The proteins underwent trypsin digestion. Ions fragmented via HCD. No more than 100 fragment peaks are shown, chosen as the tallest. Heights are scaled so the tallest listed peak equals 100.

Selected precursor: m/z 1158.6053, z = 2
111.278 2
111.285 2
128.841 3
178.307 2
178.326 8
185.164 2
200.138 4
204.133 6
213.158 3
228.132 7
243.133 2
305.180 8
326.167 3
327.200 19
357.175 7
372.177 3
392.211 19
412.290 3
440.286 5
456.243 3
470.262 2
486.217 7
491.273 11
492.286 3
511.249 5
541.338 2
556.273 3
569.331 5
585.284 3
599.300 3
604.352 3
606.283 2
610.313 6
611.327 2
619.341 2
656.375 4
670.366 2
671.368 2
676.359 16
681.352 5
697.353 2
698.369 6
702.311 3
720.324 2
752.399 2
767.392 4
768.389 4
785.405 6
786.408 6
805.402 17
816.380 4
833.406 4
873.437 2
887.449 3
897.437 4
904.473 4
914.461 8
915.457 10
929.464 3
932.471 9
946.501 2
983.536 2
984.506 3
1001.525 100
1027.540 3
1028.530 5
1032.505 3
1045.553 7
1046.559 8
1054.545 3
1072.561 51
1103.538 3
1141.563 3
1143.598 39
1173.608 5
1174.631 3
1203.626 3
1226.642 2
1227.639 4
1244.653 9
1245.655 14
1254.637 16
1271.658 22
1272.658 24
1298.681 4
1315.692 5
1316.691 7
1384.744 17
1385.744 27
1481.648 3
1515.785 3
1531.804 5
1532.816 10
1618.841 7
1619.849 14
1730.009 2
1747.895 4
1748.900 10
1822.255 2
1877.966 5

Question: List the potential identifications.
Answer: LVNLEESFLQAAPVEGQVSTGK - 99%

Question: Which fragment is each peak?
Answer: 185.164 is a2; 200.138 is int. NL-28; 204.133 is y2; 213.158 is b2; 228.132 is int. NL; 243.133 is int. LE; 305.180 is y3; 326.167 is int. PVE; 327.200 is b3; 357.175 is int. NLE; 372.177 is int. LEE; 392.211 is y4; 412.290 is a4; 440.286 is b4; 456.243 is int. VNLE; 486.217 is int. NLEE; 491.273 is y5; 511.249 is int. PVEGQ; 569.331 is b5; 619.341 is y6; 676.359 is y7; 681.352 is b6-17; 698.369 is b6; 767.392 is b7-18; 768.389 is b7-17; 785.405 is b7; 805.402 is y8; 887.449 is y9-17; 904.473 is y9; 914.461 is b8-18; 915.457 is b8-17; 932.471 is b8; 984.506 is y10-17; 1001.525 is y10; 1027.540 is b9-18; 1028.530 is b9-17; 1045.553 is b9; 1046.559 is b9 iso1; 1054.545 is y11-18; 1072.561 is y11; 1143.598 is y12; 1173.608 is b10; 1226.642 is b11-18; 1227.639 is b11-17; 1244.653 is b11; 1254.637 is y13-17; 1271.658 is y13; 1272.658 is y13 iso1; 1298.681 is b12-17; 1315.692 is b12; 1316.691 is b12 iso1; 1384.744 is y14; 1385.744 is y14 iso1; 1531.804 is y15; 1618.841 is y16; 1747.895 is y17